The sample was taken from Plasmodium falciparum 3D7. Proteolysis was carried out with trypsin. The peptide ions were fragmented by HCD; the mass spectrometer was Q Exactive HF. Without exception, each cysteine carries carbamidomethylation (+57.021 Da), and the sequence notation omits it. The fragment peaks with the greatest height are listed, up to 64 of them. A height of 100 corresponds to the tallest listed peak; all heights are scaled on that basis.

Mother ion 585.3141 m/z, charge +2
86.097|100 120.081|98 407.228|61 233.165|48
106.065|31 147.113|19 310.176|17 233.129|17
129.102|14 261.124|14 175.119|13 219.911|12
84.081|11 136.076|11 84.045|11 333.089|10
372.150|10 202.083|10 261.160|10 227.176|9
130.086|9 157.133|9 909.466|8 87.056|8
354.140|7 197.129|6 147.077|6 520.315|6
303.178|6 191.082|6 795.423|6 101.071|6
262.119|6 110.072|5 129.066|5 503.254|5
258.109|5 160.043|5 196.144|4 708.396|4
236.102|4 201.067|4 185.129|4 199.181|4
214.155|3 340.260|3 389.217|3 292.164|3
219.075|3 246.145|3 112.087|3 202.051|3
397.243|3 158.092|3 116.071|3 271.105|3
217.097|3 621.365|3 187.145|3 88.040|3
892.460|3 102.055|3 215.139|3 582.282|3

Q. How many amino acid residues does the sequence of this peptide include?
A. A total of 10 residues.

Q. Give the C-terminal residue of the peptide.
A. That is lysine (K).

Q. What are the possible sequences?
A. LFNSSTLPYK (very strong, 99%)

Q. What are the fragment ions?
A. 147.113 y1 | 310.176 y2 | 407.228 y3 | 520.315 y4 | 621.365 y5 | 708.396 y6 | 795.423 y7 | 909.466 y8 | 261.160 b2 | 129.102 y1-H2O | 130.086 y1-NH3 | 292.164 y2-H2O | 389.217 y3-H2O | 233.165 a2 | 187.145 internal-TL-CO | 197.129 internal-TL-H2O | 202.083 internal-NS | 215.139 internal-TL | 233.129 internal-PY-CO | 261.124 internal-PY | 262.119 internal-FN | 84.081 imm(K-NH3) | 86.097 imm(L/I) | 87.056 imm(N) | 120.081 imm(F) | 136.076 imm(Y)